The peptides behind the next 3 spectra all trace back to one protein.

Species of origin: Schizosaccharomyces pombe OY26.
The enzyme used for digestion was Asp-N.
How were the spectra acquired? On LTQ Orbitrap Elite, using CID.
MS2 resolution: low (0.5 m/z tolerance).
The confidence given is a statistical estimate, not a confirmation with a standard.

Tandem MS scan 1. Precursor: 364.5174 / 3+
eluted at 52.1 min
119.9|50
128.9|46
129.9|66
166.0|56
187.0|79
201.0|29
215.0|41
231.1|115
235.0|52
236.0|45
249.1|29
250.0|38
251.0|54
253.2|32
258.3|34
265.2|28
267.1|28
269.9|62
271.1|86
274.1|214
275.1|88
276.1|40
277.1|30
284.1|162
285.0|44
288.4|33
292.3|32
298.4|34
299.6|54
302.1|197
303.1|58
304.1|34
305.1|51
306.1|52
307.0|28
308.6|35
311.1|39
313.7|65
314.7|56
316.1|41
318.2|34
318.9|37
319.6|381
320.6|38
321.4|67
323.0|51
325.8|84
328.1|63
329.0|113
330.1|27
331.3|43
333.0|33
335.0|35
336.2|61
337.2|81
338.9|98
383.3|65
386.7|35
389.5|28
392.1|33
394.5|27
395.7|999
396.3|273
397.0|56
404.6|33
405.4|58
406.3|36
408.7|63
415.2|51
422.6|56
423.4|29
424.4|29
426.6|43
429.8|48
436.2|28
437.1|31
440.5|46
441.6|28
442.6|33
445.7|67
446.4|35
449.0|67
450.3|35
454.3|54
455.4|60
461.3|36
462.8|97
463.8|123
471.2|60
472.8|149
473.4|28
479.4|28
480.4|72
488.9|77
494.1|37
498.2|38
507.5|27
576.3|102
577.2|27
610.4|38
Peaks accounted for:
461.3  y4
231.1  y4 2+
576.3  y5 +D
395.7  y7 2+ +TI
302.1  b2 +DW
284.1  b2-H2O
274.1  a2
577.2  y5 M+1
Ranking:
  DWTIDGEKK, probability 95%

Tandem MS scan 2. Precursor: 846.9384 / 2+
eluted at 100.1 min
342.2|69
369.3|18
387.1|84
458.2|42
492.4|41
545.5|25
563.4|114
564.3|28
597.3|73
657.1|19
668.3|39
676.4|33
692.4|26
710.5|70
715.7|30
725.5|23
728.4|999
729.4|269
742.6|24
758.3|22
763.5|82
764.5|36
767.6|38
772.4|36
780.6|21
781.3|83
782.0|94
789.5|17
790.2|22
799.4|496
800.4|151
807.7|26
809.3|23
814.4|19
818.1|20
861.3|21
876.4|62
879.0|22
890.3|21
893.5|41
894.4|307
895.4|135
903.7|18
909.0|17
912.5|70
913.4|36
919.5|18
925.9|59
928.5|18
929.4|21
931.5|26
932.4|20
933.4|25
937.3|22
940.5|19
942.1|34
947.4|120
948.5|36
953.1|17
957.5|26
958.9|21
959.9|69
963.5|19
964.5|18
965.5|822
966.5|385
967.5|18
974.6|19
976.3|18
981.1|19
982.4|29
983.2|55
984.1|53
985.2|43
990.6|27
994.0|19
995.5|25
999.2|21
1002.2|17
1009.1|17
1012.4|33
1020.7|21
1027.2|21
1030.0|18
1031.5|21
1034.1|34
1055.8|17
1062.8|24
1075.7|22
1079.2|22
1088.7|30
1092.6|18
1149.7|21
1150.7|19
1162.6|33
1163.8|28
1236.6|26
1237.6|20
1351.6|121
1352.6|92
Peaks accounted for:
342.2  y3 +PIL
728.4  y7
799.4  y8 +A
912.5  y9 +L
1162.6  y11 +SY
781.3  b7
894.4  b8 +L
965.5  b9 +A
1149.7  b11 +PS
1236.6  b12 +S
1351.6  b13 +D
763.5  b7-H2O
876.4  b8-H2O
947.4  b9-H2O
729.4  y7 M+1
764.5  b7-H2O M+1
800.4  y8 M+1
895.4  b8 M+1
913.4  y9 M+1
966.5  b9 M+1
1150.7  b11 M+1
1163.8  y11 M+1
1237.6  b12 M+1
1352.6  b13 M+1
Ranking:
  DSSLKSYLAPSSDPIL, probability 99%

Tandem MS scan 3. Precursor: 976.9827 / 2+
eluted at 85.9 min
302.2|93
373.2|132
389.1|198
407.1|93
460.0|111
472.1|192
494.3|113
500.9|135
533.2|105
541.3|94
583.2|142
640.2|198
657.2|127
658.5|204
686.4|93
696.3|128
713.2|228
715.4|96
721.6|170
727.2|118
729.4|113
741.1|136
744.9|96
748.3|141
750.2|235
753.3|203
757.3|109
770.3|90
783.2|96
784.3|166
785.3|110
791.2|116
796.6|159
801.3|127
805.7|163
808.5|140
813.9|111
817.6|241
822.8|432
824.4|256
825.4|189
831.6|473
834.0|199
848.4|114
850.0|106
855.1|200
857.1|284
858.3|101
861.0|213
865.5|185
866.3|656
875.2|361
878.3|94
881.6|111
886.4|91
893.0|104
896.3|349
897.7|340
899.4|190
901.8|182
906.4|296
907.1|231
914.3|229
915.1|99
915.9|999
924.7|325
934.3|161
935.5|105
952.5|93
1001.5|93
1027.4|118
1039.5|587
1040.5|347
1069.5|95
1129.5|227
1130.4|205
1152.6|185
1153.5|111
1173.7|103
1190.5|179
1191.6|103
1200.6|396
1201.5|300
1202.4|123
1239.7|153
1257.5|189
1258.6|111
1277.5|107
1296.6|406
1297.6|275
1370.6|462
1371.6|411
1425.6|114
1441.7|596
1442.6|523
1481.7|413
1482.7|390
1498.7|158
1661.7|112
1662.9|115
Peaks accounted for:
583.2  y6
696.3  y7 +L
753.3  y8 +G
824.4  y9 +A
952.5  y10 +K
1039.5  y11 +S
1152.6  y12 +L
1239.7  y13 +S
1296.6  y14 +G
1481.7  y16 +GQ
855.1  y19 2+ +GAV
302.2  b3 +DEG
373.2  b4 +A
472.1  b5 +V
657.2  b7 +GQ
801.3  b9 +GS
914.3  b10 +L
1001.5  b11 +S
1129.5  b12 +K
1200.6  b13 +A
1257.5  b14 +G
1370.6  b15 +L
1441.7  b16 +A
1498.7  b17 +G
831.6  b18 2+ +Y
640.2  b7-NH3
783.2  b9-H2O
784.3  b9-NH3
896.3  b10-H2O
886.4  a10
915.1  b10 M+1
1040.5  y11 M+1
1130.4  b12 M+1
1153.5  y12 M+1
1201.5  b13 M+1
1258.6  b14 M+1
1297.6  y14 M+1
1371.6  b15 M+1
1442.6  b16 M+1
1482.7  y16 M+1
Ranking:
  DEGAVGQGSLSKAGLAGYSVS, probability 99%

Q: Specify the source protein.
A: Phosphoribosylformylglycinamidine synthase (ade3, O14228).

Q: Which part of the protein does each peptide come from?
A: DWTIDGEKK (232-240), DEGAVGQGSLSKAGLAGYSVS (323-343), DSSLKSYLAPSSDPIL (632-647).

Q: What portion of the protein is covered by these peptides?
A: 3% (46 of 1323 residues).